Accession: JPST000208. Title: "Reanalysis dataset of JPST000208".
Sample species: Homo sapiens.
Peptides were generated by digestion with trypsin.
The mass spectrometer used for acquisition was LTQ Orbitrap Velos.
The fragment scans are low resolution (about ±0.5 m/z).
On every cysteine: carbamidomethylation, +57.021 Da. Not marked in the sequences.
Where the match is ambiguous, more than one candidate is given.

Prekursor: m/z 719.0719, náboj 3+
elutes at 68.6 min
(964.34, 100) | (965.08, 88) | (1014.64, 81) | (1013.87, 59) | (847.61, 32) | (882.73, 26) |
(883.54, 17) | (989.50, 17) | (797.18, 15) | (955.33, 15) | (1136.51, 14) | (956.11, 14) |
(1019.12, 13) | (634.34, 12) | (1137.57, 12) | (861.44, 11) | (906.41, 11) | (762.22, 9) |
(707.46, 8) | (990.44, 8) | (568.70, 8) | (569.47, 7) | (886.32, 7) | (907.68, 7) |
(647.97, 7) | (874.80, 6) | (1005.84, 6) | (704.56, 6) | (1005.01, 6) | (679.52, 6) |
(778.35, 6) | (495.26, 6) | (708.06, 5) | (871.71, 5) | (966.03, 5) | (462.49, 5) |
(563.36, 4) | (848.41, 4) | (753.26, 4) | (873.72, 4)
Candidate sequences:
1) KVYATSQQIFGAVKSLWTK (0.99)
PTMs: none
Formula: C101H159N25O27
Calculated monoisotopic mass: 2154.1837 Da
Precursor error: +4.7 ppm
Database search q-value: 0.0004
Protein match: MICOS complex subunit MIC27 (APOOL, Q6UXV4)
Position in protein: 167-185
Measured neutral mass: 2154.194 Da
Order not fixed by the main ion series: G11-A12, S15-K19
Assigned peaks: 495.26 (y9 2+), 563.36 (b5), 634.34 (y5), 647.97 (b12 2+), 753.26 (y13 2+), 762.22 (y6), 778.35 (b7), 797.18 (y14 2+), 847.61 (y15 2+), 861.44 (y7 or b16 2+), 882.73 (y16 2+), 906.41 (b8), 964.34 (y17 2+), 989.50 (y9), 990.44 (y9 isotope), 1013.87 (y18 2+), 1136.51 (y10), 1137.57 (y10 isotope)